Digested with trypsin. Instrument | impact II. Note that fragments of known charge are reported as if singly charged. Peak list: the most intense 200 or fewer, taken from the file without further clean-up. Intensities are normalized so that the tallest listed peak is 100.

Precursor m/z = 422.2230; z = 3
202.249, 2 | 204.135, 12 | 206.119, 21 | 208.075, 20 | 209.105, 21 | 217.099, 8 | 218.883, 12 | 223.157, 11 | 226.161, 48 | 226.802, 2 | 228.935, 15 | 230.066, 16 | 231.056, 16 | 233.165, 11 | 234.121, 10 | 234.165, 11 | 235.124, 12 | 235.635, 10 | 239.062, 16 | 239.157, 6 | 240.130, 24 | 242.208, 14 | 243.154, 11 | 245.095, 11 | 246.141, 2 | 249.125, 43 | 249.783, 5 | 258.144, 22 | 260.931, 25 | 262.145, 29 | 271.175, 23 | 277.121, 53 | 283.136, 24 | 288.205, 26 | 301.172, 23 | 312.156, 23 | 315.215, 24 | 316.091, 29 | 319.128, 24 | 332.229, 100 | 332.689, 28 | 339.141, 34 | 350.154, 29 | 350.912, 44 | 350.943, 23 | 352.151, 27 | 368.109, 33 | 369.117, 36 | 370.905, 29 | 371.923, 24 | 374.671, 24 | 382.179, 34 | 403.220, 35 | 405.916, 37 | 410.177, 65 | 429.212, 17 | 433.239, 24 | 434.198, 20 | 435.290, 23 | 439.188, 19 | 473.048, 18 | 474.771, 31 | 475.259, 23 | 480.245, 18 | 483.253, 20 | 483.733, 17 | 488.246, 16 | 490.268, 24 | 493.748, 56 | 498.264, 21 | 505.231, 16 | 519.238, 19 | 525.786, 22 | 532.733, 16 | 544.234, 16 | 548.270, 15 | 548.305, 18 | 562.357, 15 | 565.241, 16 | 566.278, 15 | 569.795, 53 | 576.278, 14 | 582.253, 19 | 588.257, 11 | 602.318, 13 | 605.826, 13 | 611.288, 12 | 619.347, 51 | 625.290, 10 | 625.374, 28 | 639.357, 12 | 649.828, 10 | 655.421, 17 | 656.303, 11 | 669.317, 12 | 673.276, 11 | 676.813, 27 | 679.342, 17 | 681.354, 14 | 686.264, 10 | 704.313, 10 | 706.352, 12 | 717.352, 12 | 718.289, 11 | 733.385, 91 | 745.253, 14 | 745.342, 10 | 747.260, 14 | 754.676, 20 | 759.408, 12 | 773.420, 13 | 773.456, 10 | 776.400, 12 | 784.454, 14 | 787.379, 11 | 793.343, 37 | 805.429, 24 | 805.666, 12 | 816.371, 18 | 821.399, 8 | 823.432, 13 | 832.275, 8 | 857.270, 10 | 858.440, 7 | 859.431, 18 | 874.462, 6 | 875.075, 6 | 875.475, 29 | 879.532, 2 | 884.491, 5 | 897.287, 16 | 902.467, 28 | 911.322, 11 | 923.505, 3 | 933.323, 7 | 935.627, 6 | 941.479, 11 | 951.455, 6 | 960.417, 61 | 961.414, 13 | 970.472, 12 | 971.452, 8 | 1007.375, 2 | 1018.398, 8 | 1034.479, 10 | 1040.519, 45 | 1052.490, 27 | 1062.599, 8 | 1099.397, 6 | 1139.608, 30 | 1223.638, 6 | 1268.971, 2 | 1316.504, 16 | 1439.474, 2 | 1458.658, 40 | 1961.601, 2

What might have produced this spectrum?
LFEAANASEKGK (confidence 0.99)

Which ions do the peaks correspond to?
204.14: y2
233.17: a2
243.15: b2-18
301.17: y6-18^2
332.23: y3
493.75: y10-18^2
548.31: y5
576.28: y11^2
602.32: y6-17
619.35: y6
717.35: b7
733.39: y7
858.44: y9-17
875.48: y9

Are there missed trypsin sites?
Yes: after K10 (1 in all).

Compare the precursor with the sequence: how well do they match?
By calculation the m/z is 422.2226, which means an error of +1.0 ppm.

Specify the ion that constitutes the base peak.
m/z 332.229 is identified as y3, representing the last 3 residues (KGK), charge 1+.